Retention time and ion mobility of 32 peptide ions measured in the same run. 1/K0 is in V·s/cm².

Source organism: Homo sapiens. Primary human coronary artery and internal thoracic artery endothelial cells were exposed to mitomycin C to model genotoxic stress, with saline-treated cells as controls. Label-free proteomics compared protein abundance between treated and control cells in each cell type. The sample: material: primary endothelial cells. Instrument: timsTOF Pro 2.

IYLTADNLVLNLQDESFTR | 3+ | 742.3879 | 57.8 min | 0.915
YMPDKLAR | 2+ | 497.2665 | 11.4 min | 0.863
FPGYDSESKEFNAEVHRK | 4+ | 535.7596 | 18.9 min | 0.834
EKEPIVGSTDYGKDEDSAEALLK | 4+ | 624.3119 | 30.7 min | 0.934
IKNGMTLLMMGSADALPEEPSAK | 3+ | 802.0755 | 48.1 min | 1.029
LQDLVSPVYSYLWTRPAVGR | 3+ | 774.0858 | 55.2 min | 1.007
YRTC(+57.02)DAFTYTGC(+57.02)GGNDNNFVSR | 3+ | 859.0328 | 25.9 min | 0.968
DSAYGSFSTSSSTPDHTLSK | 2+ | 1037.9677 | 18.7 min | 1.203
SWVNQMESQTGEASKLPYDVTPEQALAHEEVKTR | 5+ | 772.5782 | 43.6 min | 1.003
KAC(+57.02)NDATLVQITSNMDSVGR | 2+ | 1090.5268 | 35.3 min | 1.200
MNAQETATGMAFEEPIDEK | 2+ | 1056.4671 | 33.2 min | 1.175
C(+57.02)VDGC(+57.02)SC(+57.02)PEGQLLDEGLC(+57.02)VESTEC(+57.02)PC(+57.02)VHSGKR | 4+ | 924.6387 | 36.4 min | 1.056
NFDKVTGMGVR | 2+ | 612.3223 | 17.2 min | 0.920
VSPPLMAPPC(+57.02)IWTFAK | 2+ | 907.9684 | 59.4 min | 1.128
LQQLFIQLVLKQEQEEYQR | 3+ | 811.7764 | 55.2 min | 0.951
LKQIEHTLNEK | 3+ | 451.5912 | 8.9 min | 0.776
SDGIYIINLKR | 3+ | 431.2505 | 33.1 min | 0.773
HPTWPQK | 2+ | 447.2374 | 8.6 min | 0.811
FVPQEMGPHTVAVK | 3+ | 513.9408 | 22.0 min | 0.836
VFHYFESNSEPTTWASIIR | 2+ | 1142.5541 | 50.5 min | 1.283
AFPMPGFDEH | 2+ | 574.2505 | 38.8 min | 0.871
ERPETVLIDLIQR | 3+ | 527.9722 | 49.8 min | 0.808
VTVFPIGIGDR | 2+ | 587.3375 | 44.7 min | 0.875
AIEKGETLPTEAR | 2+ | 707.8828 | 12.2 min | 1.016
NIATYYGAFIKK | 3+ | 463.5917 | 33.4 min | 0.780
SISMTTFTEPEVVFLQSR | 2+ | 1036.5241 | 57.8 min | 1.173
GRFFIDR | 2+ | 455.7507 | 20.9 min | 0.803
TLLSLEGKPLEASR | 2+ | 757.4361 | 31.0 min | 1.041
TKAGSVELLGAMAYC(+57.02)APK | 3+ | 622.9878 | 37.0 min | 0.956
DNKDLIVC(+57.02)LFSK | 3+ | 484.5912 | 49.8 min | 0.770
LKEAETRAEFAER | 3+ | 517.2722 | 9.8 min | 0.795
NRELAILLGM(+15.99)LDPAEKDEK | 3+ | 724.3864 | 48.8 min | 0.988